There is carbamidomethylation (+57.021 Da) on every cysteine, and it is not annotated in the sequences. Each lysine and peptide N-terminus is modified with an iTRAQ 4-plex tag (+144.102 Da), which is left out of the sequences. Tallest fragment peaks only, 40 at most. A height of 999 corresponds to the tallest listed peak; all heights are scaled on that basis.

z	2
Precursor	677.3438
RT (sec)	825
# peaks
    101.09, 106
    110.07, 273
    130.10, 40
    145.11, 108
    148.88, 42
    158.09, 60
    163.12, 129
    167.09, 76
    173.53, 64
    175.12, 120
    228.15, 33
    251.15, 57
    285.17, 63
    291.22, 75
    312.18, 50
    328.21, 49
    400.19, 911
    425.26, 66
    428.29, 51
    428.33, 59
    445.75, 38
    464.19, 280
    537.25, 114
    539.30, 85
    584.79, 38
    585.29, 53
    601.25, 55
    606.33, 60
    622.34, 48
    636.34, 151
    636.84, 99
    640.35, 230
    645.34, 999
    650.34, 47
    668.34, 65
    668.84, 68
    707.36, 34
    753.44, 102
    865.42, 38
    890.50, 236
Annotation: y1 +R 175.12, y2 +H 312.18, y3 +L 425.26, y4 +N 539.30, y5 +T 640.35, y6 +L 753.44, y7 +H 890.50, y7²⁺ 445.75, b3 +M[Oxidation]GD 464.19, b4 +H 601.25, y1-NH3 158.09, y5-H2O 622.34, b2-CH4SO 285.17, b3-CH4SO 400.19, b4-CH4SO 537.25, b5-CH4SO 650.34, parent-CH4SO²⁺ 645.34, parent-H2O²⁺ 668.34, parent-NH3²⁺ 668.84, imm H 110.07, intact tag 145.11
First choice: M[Oxidation]GDHLTNLHR
Confidence: secure
Other contenders: none found
Chemical formula: C53[13C]3H92N19[15N]O17S
Precursor error: -0.8 ppm
Intensity explained: 76%
Cleavages seen: 7 of 9
Protein's organism: Homo sapiens
Order not fixed by the main ion series: M1-D3

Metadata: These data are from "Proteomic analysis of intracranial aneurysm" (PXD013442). Sample: Homo sapiens. Sample details: material: brain vessel tissue; groups in itraq mix: control and three intracranial aneurysm subgroups (pooled). The enzyme used for digestion was trypsin. Acquisition: HCD on LTQ Orbitrap.